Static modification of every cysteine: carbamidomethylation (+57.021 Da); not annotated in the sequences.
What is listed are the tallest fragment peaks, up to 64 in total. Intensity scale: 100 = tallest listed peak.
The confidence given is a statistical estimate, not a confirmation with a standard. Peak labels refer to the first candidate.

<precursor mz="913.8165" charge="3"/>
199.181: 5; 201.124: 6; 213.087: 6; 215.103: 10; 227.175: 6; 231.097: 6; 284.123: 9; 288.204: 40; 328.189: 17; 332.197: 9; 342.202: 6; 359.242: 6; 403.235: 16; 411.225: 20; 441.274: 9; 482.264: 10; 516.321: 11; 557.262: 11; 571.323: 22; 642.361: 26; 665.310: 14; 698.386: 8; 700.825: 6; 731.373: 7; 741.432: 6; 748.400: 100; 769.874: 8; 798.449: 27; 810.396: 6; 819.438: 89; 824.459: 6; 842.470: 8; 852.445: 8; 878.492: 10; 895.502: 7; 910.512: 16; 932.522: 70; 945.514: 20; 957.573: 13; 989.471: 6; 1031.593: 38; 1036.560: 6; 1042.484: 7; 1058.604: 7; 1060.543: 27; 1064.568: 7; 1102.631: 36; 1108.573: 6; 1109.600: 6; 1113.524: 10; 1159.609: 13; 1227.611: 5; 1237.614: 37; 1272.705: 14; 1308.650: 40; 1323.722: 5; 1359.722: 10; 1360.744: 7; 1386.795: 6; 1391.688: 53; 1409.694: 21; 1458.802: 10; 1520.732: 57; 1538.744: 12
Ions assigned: 213.087 [int(TE-18)], 231.097 [int(TE)], 288.204 [y2], 332.197 [b3], 403.235 [b4], 516.321 [b5], 731.373 [y6-17], 748.400 [y6], 769.874 [b14^2], 810.396 [b15-18^2], 819.438 [y7], 852.445 [y23^3], 932.522 [y8], 945.514 [b9], 1031.593 [y9], 1102.631 [y10], 1108.573 [b10], 1237.614 [b11], 1308.650 [b12], 1391.688 [b13-18], 1409.694 [b13], 1520.732 [b14-18], 1538.744 [b14]
Assignment: LAFALADKDYEATEVAVLAPFTDLR
Confidence in the match: 0.99
Elemental formula: C126H195N29O39 | Calculated mass: 2738.4167 Da | Explained intensity: 62% | Backbone bonds with an ion: 16 of 24 | Source protein: Triosephosphate isomerase (tpiA2, A0ABY3ZA78) | Location: 28-52

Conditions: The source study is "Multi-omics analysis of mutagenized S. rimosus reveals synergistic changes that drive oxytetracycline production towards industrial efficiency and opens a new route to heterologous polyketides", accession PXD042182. The sample comes from Streptomyces rimosus subsp. rimosus. Proteins were digested with trypsin. Instrument of acquisition: Q Exactive HF. Processing: isotope clusters collapsed and converted to charge 1; other peaks left as measured.